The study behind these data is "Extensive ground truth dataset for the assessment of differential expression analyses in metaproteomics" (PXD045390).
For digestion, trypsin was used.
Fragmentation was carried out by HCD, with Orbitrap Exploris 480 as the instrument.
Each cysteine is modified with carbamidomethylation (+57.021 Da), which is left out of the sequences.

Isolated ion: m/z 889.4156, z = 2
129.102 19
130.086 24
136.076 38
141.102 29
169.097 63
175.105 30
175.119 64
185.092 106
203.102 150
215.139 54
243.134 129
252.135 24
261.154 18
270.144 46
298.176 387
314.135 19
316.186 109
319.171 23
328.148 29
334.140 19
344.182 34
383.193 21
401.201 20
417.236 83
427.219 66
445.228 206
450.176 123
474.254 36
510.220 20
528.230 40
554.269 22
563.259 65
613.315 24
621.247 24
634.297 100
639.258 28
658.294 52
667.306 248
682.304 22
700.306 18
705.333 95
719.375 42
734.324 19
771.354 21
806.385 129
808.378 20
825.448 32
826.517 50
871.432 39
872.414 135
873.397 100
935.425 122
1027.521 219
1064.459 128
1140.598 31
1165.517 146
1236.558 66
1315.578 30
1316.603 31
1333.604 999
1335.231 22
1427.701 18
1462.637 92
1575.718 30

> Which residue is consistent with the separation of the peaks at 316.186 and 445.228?
Gap of 129.042 observed, consistent with residue mass 129.043 for glutamate (E).

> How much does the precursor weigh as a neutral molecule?
That works out to 1776.817 Da: (m/z − 1.00728) × 2.

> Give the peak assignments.
y_1 +R	175.119
y_3 +CD	450.176
y_4 +I	563.259
y_5 +A	634.297
y_6 +A	705.333
y_7 +T	806.385
y_8 +E	935.425
y_9 +E	1064.459
y_10 +T	1165.517
y_11 +A	1236.558
y_12 +P	1333.604
y_12^2+	667.306
y_13 +E	1462.637
y_14 +L	1575.718
b_2 +TT	203.102
b_3 +L	316.186
b_4 +E	445.228
b_6 +PA	613.315
y_12-H2O^2+	658.294
b_2-H2O	185.092
b_3-H2O	298.176
b_4-H2O	427.219
a_2	175.105
a_4	417.236
PA-CO internal	141.102
PA internal	169.097
TL internal	215.139
LE internal	243.134
PAT-H2O internal	252.135
PAT internal	270.144
TLE internal	344.182
PATEE internal	528.230

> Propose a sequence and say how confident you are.
TTLEPATEETAAICDR
Confidence: confident
Lower-ranked matches: none found
Probably co-isolated: STYTDALPGYVHPETK/2 at m/z 889.93, with y_4 474.254, b_6 639.258, y_9 1027.521, y_10 1140.598